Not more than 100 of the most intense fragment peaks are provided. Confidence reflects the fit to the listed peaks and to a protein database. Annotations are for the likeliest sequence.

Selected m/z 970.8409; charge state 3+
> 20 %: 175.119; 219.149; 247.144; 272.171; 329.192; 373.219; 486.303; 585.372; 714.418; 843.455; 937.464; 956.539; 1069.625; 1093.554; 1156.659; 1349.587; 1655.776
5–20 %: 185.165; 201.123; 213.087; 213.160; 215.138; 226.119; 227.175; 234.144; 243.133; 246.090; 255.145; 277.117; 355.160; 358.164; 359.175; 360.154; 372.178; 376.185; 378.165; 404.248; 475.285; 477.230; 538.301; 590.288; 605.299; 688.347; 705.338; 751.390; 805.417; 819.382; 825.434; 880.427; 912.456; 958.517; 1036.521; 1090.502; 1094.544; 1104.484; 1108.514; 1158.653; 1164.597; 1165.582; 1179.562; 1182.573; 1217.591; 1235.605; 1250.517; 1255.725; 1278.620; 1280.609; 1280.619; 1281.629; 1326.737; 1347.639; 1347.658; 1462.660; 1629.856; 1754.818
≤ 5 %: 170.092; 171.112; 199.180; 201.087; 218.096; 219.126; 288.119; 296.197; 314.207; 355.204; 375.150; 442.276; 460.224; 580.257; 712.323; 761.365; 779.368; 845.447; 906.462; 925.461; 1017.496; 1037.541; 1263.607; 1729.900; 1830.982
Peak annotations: y3 at 373.219, y7 at 843.455, y8 at 956.539, y10 at 1156.659, y2 at 272.171, y6 at 714.418, a2 at 219.149, y4 at 486.303, y5 at 585.372, b2 at 247.144, y9 at 1069.625, y1 at 175.119, b15 at 1655.776, b11 at 1281.629, int. FE at 277.117, y15 at 1629.856, y12 at 1326.737, int. PQ at 226.119, int. FET at 378.165, y11 at 1255.725, b4 at 477.230, y2-NH3 at 255.145, int. PQE at 355.160, b3 at 376.185, b17-H2O 2+ at 912.456, int. VI at 213.160, y7-H2O at 825.434, int. TV at 201.123, int. PQEIH at 605.299, int. LEE at 372.178, int. IT at 215.138, int. EI at 243.133, int. VI-CO at 185.165, int. LL at 227.175, b10 at 1182.573, b15-H2O 2+ at 819.382, int. FET-H2O at 360.154, int. LL-CO at 199.180, y3-H2O at 355.204, int. SLL at 314.207, int. SLL-H2O at 296.197, int. SSEA at 375.150, int. EA at 201.087, int. SEA at 288.119, int. AV at 171.112
Hits:
1) VFETPQEIHTVSSEAVSLLEEVITPR: very strong
Elemental formula: C129H208N32O44; Share of listed intensity explained: 63%; Protein: RNA cytidine acetyltransferase (Nat10, G3GYY4); Residues: 663-688; Protein's organism: Cricetulus griseus; Precursor neutral mass: 2909.501 Da; Order taken from the database: V1-F2, P5-T10, S12-E14

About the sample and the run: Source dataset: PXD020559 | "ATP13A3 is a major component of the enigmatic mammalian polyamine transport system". The material is from Cricetulus griseus. Recorded for this sample: strain: CHO cells; material: cells; extract: membrane fraction. For digestion, trypsin was used. The spectra were recorded on Q Exactive HF. Fragment m/z values are singly charged equivalents where a charge could be assigned, and as recorded otherwise.